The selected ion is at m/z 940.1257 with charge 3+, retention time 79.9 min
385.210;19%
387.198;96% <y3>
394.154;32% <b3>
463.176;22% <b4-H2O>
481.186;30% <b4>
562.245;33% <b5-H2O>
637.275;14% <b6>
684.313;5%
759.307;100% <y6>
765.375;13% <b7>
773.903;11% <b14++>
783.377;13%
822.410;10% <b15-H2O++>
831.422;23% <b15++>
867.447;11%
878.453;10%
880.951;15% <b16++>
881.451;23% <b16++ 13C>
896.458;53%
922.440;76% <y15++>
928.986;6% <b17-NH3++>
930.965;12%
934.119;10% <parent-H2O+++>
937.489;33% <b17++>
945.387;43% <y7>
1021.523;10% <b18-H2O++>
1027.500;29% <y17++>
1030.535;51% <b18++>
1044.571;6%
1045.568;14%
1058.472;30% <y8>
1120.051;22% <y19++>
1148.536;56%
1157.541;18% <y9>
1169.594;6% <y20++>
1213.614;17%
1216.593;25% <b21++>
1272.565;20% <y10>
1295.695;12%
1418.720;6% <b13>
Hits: {"C[Pyro-carbamidomethyl]LHSVGKPLKEGEKDVLWPC[Carbamidomethyl]DPDR": "leaning"}
Observed mass: 2817.355 Da

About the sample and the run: In terms of species, the sample is from Nematostella vectensis. The protease used was trypsin. MS2 spectra: HCD, acquired on Q Exactive.